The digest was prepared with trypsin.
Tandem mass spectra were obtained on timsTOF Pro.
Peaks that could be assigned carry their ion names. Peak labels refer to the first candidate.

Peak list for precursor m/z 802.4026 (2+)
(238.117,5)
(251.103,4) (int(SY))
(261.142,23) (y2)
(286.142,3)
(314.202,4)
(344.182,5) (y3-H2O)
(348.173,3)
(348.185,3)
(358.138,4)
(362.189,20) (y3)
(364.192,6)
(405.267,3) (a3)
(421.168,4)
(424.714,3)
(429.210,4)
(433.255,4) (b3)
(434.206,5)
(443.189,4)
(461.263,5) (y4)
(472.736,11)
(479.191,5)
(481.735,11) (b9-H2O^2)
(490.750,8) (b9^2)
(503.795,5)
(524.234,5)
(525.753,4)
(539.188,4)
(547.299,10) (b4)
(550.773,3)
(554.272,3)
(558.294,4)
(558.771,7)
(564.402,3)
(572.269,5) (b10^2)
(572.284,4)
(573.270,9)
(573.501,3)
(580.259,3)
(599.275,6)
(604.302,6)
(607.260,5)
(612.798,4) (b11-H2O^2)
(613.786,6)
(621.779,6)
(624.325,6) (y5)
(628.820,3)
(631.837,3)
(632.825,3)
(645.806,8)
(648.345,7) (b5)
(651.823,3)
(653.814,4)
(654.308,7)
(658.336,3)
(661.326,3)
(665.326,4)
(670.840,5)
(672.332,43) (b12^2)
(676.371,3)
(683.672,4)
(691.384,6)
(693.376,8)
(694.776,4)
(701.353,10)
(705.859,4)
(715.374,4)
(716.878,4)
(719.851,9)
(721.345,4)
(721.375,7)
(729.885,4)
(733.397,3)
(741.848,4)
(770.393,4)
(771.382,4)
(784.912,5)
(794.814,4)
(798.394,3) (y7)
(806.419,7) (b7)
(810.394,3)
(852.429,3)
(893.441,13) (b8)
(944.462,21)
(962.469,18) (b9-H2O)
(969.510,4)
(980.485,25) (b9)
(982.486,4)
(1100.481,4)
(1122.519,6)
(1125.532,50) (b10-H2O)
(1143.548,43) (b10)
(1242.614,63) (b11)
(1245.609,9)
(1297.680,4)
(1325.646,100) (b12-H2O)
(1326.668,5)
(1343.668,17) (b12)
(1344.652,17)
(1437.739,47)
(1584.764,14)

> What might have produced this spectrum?
RLYNTASSSYVTLE
Reliability: 0.99

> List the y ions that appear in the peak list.
y2, y3, y4, y5 and y7.

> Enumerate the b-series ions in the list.
b3, b4, b5, b7, b8, b9, b10, b11 and b12.

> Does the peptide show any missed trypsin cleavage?
The number of missed sites is 1: after R1.

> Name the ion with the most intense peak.
The signal at m/z 1325.646 is annotated b12-H2O: the first 12 residues (RLYNTASSSYVT), charge 1+ after loss of water.